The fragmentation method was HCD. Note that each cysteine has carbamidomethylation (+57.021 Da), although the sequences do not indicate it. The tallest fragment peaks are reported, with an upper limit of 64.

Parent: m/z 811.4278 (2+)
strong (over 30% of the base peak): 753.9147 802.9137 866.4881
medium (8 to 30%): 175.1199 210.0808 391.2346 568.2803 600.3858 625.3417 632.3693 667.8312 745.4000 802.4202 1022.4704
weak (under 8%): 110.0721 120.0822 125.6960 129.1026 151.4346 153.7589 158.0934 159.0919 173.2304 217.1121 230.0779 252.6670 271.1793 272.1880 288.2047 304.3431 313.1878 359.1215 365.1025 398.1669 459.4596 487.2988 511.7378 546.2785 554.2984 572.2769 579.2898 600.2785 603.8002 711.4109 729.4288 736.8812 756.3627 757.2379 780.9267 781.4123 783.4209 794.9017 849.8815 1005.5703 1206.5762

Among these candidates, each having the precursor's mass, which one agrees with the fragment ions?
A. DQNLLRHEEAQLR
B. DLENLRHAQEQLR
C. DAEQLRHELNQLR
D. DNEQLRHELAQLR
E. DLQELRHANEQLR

Candidate D.

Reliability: 99%
Peaks accounted for:
  110.0721 imm. H
  158.0934 y_1-NH3
  175.1199 y_1
  230.0779 b_2
  271.1793 y_2-NH3
  288.2047 y_2
  313.1878 internal LAQ
  359.1215 b_3
  487.2988 y_4
  511.7378 b_8++
  568.2803 b_9++
  600.3858 y_5
  603.8002 b_10++
  632.3693 y_10++
  667.8312 b_11++
  729.4288 y_6
  745.4000 y_12-NH3++
  753.9147 y_12++
  756.3627 b_6
  802.4202 precursor-H2O++
  802.9137 precursor-NH3++
  866.4881 y_7
  1005.5703 y_8-NH3
  1022.4704 b_8